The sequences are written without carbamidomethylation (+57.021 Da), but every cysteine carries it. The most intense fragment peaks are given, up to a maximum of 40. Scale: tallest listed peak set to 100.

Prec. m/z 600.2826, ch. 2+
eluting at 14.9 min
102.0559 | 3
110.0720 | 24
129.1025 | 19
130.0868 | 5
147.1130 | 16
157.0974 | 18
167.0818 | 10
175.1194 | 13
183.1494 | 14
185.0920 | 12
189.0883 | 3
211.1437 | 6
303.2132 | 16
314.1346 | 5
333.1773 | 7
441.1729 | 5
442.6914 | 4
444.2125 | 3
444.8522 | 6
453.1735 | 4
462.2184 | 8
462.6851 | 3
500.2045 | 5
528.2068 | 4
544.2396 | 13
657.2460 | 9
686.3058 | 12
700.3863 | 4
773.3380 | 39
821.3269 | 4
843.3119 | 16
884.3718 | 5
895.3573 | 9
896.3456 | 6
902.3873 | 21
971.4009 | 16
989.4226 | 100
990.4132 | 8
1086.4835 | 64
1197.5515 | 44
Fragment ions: y(1) +K = 147.1130, y(3) +GE = 333.1773, y(4) +E = 462.2184, y(6) +SH = 686.3058, y(7) +S = 773.3380, y(8) +E = 902.3873, y(9) +S = 989.4226, y(10) +P = 1086.4835, b(2) +LP = 211.1437, y(1)-H2O = 129.1025, y(1)-NH3 = 130.0868, y(4)-H2O = 444.2125, y(8)-H2O = 884.3718, y(8)-H2O²⁺ = 442.6914, y(9)-H2O = 971.4009, a(2) = 183.1494, internal-PS-CO = 157.0974, internal-PS-H2O = 167.0818, internal-PS = 185.0920, internal-PSE = 314.1346, internal-ESSH = 441.1729, internal-HEGE = 453.1735, immonium E = 102.0559, immonium H = 110.0720
Suggested sequence: LPSESSHEGEK
Chance of being right: 0.99
PTMs: none | Calculated monoisotopic mass: 1198.5466 Da | Explained intensity: 72% | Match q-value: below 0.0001 | Source protein: Peptidase M20 dimerisation domain-containing protein (HMPREF9195_00458, A0AA87TFN8) | Position in protein: 29-39 | Measured neutral mass: 1198.551 Da | Residues whose order the peaks leave open: S6-H7, G9-E10

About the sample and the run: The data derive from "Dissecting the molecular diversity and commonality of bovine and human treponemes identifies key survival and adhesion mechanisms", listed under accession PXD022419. The sample: material: cell pellet. Proteins were subjected to digestion with trypsin. Measurements were performed with Q Exactive as the instrument.